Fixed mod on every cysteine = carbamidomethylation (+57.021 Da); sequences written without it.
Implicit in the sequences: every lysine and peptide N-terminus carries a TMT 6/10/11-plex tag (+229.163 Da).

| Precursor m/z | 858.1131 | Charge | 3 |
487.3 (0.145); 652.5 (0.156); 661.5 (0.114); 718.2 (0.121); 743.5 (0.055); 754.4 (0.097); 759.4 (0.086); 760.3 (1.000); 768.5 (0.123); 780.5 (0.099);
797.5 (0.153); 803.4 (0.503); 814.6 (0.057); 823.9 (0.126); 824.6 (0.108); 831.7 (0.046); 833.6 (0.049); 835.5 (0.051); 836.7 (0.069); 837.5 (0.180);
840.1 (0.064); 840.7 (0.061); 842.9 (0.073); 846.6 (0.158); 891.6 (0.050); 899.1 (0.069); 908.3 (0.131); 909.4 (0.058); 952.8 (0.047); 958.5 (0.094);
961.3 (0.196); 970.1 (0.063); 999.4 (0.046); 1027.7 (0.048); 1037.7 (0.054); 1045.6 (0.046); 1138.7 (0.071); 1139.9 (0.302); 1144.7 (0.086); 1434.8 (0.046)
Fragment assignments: 487.3 b2, 652.5 y3, 661.5 b10^2, 718.2 b11^2, 754.4 b5, 759.4 b12-H2O^2, 768.5 b12^2, 780.5 y4, 823.9 b13-H2O^2, 891.6 y5-NH3, 958.5 b7, 961.3 b15^2, 1027.7 b8-H2O, 1037.7 y6, 1045.6 b8, 1138.7 y7, 1139.9 b16^2, 1434.8 b11
Call: QEPGLGFSFELTEQQKEF
Probability: 0.99
Theoretical neutral mass: 2571.3263 Da; Intensity explained: 39%; Bonds covered: 10 of 17; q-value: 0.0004; Protein match: Medium-chain specific acyl-CoA dehydrogenase, mitochondrial (Acadm, P08503); Position in protein: 31-48; Species: Rattus norvegicus; Neutral mass: 2571.317 Da; Cleavage: one end was not made by the enzyme; Stretches of unproven order: Q1-E2, P3-L5, G6-F7, F9-E10, E13-Q14, E17-F18

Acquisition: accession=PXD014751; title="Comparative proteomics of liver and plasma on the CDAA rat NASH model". Species: Rattus norvegicus. Sample conditions: strain: Han Wistar (RjHan:WI); time: 12 weeks on diet; diet: CDAA and CSAA animals mixed in one TMT plex. Proteins were proteolysed with trypsin. The instrument was Orbitrap Fusion Lumos, and the fragmentation method was CID. MS2 resolution: low (0.5 m/z tolerance).